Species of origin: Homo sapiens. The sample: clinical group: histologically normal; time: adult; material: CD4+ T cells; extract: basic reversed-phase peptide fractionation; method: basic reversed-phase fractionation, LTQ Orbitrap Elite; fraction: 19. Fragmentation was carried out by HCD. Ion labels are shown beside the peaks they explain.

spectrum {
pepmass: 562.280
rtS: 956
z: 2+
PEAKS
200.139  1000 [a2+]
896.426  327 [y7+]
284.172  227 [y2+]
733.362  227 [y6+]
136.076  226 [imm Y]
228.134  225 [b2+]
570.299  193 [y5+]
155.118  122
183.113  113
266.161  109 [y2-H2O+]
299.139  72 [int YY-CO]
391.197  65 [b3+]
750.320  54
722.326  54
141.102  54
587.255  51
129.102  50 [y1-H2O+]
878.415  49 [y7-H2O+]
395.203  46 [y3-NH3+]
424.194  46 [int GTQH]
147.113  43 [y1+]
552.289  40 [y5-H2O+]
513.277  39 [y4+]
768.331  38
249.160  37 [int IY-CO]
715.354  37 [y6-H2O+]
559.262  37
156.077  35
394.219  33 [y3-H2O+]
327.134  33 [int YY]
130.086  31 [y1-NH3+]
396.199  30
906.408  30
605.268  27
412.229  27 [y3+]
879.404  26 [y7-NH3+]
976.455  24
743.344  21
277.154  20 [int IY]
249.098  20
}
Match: NIYYGTQHK - 0.99
Modified residues: none
Calculated mass: 1122.5458 Da
Matched intensity: 82%
From protein: Amyloid beta A4 precursor protein-binding family B member 1-interacting protein (APBB1IP, Q7Z5R6)
Protein positions: 363-371
Precursor neutral mass: 1122.545 Da
Stretches of unproven order: N1-I2